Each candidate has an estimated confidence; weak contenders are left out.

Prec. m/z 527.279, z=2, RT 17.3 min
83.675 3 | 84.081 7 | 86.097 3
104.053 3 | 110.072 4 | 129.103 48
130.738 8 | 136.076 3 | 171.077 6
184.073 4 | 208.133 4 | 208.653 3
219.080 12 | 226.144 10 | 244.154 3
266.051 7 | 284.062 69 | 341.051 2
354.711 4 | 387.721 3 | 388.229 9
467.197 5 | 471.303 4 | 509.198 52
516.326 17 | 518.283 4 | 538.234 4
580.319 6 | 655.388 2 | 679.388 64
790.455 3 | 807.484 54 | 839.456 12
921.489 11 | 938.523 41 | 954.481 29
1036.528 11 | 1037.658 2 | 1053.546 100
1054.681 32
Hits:
  DMKYKNRV (confidence 99%)
PTMs: none
Elemental formula: C45H76N14O13S
Theoretical neutral mass: 1052.5437 Da
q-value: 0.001
Precursor neutral mass: 1052.543 Da
Order not fixed by the main ion series: N6-V8
Assignments: 388.229 -> y3 +NRV | 516.326 -> y4 +K | 679.388 -> y5 +Y | 807.484 -> y6 +K | 938.523 -> y7 +M | 538.234 -> b4 | 790.455 -> y6-NH3 | 921.489 -> y7-NH3 | 219.080 -> a2 | 1053.546 -> parent | 84.081 -> immonium K-NH3 | 104.053 -> immonium M | 136.076 -> immonium Y

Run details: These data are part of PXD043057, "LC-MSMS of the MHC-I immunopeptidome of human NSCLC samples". Species: Homo sapiens. Recorded for this sample: material: lung tumor tissue; clinical group: non-small cell lung carcinoma; extract: MHC class I immunoprecipitation (W6/32), eluted peptides. Digestion: none; peptides measured without protease treatment. The instrument was orbitrap.